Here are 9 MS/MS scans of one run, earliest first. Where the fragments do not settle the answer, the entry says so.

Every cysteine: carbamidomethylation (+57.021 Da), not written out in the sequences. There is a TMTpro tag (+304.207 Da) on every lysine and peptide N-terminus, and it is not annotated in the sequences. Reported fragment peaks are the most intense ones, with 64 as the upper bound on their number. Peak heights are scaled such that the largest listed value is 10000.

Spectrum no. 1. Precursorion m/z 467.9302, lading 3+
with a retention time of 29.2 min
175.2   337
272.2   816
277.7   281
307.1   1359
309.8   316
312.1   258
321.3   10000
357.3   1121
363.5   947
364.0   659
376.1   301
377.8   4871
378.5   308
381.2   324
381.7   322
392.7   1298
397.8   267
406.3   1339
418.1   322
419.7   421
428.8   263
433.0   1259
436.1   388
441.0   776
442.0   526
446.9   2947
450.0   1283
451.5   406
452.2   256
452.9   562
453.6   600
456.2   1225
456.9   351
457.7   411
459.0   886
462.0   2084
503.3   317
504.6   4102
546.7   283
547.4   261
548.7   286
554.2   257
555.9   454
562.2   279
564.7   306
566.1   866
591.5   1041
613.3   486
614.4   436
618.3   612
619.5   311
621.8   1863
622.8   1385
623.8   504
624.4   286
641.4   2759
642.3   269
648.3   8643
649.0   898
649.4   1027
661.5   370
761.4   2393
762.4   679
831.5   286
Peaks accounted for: 175.2 is y1, 591.5 is y5, 648.3 is y6, 761.4 is y7, 450.0 is y8^2, 504.6 is b2, 641.4 is b3, 321.3 is b3^2, 377.8 is b4^2, 406.3 is b5^2, 357.3 is y3-18, 624.4 is b3-17, 642.3 is b3 M+1, 762.4 is y7 M+1
First choice: AQHLGESTVR
Match probability: 0.99
Precursor error: -0.6 ppm; Cleavages seen: 5 of 9; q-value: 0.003; Order not fixed by the main ion series: A1-Q2, E6-V9

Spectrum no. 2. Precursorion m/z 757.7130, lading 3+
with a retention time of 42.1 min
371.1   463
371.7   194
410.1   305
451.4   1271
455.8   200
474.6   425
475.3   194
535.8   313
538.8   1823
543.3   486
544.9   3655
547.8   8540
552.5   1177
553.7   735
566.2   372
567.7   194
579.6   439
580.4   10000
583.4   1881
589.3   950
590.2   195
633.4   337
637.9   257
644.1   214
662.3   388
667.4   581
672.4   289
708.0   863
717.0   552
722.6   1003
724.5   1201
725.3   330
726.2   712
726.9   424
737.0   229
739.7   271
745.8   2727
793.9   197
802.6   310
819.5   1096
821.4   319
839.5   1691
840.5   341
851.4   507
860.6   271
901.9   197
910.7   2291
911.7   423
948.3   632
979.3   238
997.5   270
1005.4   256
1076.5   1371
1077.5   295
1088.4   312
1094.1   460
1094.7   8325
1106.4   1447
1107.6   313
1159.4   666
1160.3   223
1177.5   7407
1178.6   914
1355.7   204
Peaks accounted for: 451.4 is y1, 552.5 is y2, 667.4 is y3, 724.5 is y4, 839.5 is y5, 997.5 is y7, 1094.7 is y8, 547.8 is y8^2, 583.4 is y9^2, 726.9 is y12^2, 633.4 is b3, 819.5 is b5, 1005.4 is b7, 1106.4 is b8, 1177.5 is b9, 589.3 is b9^2, 637.9 is b10^2, 717.0 is b12^2, 860.6 is b15^2, 821.4 is y5-18, 538.8 is y8-18^2, 544.9 is b8-18^2, 580.4 is b9-18^2, 708.0 is b12-18^2, 910.7 is y6 or b16^2, 725.3 is y4 M+1, 840.5 is y5 M+1, 1107.6 is b8 M+1, 1178.6 is b9 M+1
First choice: QEAGEEGTAPSAN[+0.9840]GDTK
Match probability: 0.98
Precursor error: +0.5 ppm; Cleavages seen: 11 of 16; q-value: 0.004; Order not fixed by the main ion series: Q1-A3, G4-E5, E6-G7, S11-A12

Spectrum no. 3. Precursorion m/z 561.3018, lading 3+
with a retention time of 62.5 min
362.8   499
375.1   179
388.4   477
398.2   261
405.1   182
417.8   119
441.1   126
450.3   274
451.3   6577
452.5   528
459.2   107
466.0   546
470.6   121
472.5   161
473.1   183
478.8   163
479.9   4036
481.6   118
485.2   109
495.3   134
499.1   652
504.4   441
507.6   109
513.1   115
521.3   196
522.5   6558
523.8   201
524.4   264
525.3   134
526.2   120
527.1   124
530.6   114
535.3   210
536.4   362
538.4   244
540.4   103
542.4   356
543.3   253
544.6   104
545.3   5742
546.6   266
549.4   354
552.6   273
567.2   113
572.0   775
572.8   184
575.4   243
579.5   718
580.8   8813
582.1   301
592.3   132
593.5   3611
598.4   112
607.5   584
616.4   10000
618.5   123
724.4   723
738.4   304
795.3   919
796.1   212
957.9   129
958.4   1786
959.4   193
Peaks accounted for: 451.3 is y1, 522.5 is y2, 593.5 is y3, 724.4 is y4, 362.8 is y4^2, 538.4 is y7^2, 738.4 is b4, 795.3 is b5, 398.2 is b5^2, 958.4 is b6, 479.9 is b6^2, 545.3 is b7^2, 580.8 is b8^2, 616.4 is b9^2, 504.4 is y2-18, 575.4 is y3-18, 452.5 is y1 M+1, 796.1 is b5 M+1, 959.4 is b6 M+1
First choice: NSTMGYMAAK
Match probability: 0.99
Precursor error: +0.7 ppm; Cleavages seen: 7 of 9; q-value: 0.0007; Order not fixed by the main ion series: N1-T3

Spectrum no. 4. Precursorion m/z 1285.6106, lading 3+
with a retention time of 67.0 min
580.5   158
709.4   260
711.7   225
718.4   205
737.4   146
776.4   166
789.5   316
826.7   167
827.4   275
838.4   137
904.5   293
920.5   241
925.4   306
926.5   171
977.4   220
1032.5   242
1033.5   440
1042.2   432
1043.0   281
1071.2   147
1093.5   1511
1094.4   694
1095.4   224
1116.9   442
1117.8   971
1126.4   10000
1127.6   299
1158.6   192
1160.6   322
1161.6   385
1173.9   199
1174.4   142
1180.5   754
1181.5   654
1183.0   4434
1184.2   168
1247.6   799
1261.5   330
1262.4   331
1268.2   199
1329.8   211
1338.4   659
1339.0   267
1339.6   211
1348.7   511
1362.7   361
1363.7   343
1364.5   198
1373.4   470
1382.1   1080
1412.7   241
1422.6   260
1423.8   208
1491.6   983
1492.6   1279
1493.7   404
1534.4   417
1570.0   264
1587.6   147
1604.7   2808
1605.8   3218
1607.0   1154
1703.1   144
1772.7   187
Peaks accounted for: 709.4 is y3, 838.4 is y4, 925.4 is y5, 1093.5 is y7, 1180.5 is y8, 1422.6 is y10, 711.7 is y10^2, 977.4 is y15^2, 1042.2 is y16^2, 1126.4 is y18^2, 1183.0 is y19^2, 718.4 is b4, 789.5 is b5, 904.5 is b6, 1032.5 is b7, 1160.6 is b8, 1261.5 is b9, 1362.7 is b10, 1491.6 is b11, 1604.7 is b12, 926.5 is y5 M+1, 1094.4 is y7 M+1, 1181.5 is y8 M+1, 1363.7 is b10 M+1, 1605.8 is b12 M+1
First choice: QADVADQQTTELPAEN[+0.9840]GETENQSPASEEEK
Match probability: 0.80
Not ruled out: QADVADQQTTELPAENGETEN[+0.9840]QSPASEEEK, 0.10
Localization is not certain.

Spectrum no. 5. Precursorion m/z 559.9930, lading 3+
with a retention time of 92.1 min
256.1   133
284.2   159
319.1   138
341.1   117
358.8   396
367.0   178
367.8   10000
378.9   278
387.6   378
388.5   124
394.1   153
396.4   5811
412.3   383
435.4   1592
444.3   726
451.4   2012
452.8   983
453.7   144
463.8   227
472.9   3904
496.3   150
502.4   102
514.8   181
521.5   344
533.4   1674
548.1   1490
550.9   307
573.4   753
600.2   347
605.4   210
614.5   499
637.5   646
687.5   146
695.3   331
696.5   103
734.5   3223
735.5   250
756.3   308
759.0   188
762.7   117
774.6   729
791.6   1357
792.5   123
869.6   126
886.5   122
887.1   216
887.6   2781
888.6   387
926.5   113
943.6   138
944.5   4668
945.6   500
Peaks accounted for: 451.4 is y1, 637.5 is y2, 734.5 is y3, 367.8 is y3^2, 791.6 is y4, 396.4 is y4^2, 452.8 is y5^2, 573.4 is y8^2, 533.4 is b2, 887.6 is b6, 944.5 is b7, 472.9 is b7^2, 521.5 is b8^2, 614.5 is b9^2, 378.9 is b5-18^2, 435.4 is b6-18^2, 463.8 is b7-18^2, 605.4 is b9-18^2, 735.5 is y3 M+1, 792.5 is y4 M+1, 888.6 is b6 M+1, 945.6 is b7 M+1
First choice: PMPGSLGPWK
Match probability: 0.99
Precursor error: +0.1 ppm; Cleavages seen: 6 of 9; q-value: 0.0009; Order not fixed by the main ion series: P1-M2, P3-S5

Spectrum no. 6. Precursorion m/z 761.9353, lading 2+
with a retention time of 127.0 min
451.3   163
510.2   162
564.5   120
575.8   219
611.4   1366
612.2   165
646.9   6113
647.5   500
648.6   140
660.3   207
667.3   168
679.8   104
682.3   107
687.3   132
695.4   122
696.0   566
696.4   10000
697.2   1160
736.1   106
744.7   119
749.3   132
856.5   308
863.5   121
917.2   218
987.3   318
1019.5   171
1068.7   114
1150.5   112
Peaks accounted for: 660.3 is b5, 856.5 is b7
First choice: VGAGAPVYMAAVL
Match probability: 0.90
Precursor error: +0.7 ppm; Cleavages seen: 2 of 12; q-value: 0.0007; Order not fixed by the main ion series: V1-A5, P6-V7, Y8-L13

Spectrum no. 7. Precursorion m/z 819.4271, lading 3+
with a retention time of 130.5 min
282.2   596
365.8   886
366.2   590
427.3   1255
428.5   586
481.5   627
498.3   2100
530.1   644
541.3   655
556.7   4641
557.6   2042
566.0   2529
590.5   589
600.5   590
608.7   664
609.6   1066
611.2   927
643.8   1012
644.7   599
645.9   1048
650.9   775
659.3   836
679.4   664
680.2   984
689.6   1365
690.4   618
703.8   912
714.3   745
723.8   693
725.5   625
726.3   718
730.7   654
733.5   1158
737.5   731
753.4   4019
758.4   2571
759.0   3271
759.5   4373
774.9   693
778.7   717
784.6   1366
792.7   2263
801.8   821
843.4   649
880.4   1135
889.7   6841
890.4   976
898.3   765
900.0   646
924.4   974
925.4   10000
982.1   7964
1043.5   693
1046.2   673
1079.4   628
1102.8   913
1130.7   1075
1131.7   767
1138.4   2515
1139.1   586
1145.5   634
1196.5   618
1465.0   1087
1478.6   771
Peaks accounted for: 608.7 is y5, 679.4 is y6, 792.7 is y7, 730.7 is b5, 1130.7 is b9, 566.0 is b9^2, 645.9 is b10^2, 689.6 is b11^2, 1465.0 is b12, 889.7 is b15^2, 925.4 is b16^2, 1138.4 is b20^2, 590.5 is y5-18, 1102.8 is b19^2 or a9, 1131.7 is b9 M+1
First choice: GPSIALDTACSSSLLALQNAY
Match probability: 0.90
Precursor error: +0.2 ppm; Cleavages seen: 9 of 20; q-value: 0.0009; Order not fixed by the main ion series: G1-A5, L6-A9, S13-L14, L17-A20

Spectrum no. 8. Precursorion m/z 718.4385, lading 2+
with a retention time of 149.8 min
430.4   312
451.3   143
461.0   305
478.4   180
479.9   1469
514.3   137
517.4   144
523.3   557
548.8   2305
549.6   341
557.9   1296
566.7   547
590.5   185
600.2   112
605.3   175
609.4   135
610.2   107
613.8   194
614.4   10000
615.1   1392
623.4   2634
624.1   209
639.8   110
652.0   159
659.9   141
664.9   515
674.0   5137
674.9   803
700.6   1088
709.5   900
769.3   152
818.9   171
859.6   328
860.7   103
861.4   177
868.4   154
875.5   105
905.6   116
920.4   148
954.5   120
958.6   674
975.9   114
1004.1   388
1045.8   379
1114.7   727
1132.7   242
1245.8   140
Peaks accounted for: 859.6 is b5, 958.6 is b6, 1045.8 is b7, 1132.7 is b8, 1114.7 is b8-18, 709.5 is p-18^2, 860.7 is b5 M+1
First choice: LISQIVSSITA
Match probability: 0.90
Precursor error: +0.4 ppm; Cleavages seen: 4 of 10; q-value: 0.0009; Order not fixed by the main ion series: L1-I5, I9-A11

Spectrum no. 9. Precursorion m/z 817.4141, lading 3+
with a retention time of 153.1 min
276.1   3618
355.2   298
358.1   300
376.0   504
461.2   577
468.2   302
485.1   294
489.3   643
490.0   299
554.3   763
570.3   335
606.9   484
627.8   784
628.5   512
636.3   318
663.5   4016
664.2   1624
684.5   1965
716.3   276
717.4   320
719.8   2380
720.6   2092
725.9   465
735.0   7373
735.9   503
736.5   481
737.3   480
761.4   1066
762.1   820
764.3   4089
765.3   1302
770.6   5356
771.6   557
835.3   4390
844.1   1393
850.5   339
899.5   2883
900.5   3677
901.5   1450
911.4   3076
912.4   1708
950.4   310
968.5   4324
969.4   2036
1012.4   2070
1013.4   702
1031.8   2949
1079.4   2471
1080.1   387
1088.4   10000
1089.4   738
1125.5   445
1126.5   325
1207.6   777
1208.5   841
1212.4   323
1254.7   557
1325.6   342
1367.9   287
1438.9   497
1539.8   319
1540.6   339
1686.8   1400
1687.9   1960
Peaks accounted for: 276.1 is y2, 764.3 is y6, 911.4 is y7, 1012.4 is y8, 1125.5 is y9, 968.5 is b6, 1325.6 is b9, 663.5 is b9^2, 1438.9 is b10, 719.8 is b10^2, 1539.8 is b11, 770.6 is b11^2, 1686.8 is b12, 844.1 is b12^2, 1031.8 is b15^2, 1088.4 is b16^2, 554.3 is y9-18^2, 684.5 is y11-18^2, 761.4 is b11-18^2, 1079.4 is b16-18^2, 765.3 is y6 M+1, 912.4 is y7 M+1, 969.4 is b6 M+1, 1013.4 is y8 M+1, 1126.5 is y9 M+1, 1540.6 is b11 M+1
First choice: LGDNTYPFLLTFPDYLPC
Match probability: 0.90
Precursor error: +0.2 ppm; Cleavages seen: 7 of 17; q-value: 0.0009; Order not fixed by the main ion series: L1-Y6, P7-L9, P13-Y15, P17-C18

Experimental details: Origin (species): Mus musculus. Proteomics part of a multi-omics study of retinal aging across nine genetically diverse mouse strains (C57BL/6J, 129S1/SvImJ, NZO/HlLtJ, WSB/EiJ, CAST/EiJ, PWK/PhJ, NOD/ShiLtJ, A/J, BALB/cJ) at 4, 12 and 18+ months in both sexes. Retinal samples were randomized into TMTpro 16-plex multiplexes with a pooled carrier channel, so each run mixes strains and ages. Sample conditions: material: retina; mixed conditions: nine mouse strains at 4, 12 and 18 months, both sexes, plus pooled carrier channel. Proteolysis was carried out with trypsin. Data were collected with CID fragmentation on Orbitrap Eclipse. Fragments were measured at unit resolution, so match them within 0.5 m/z.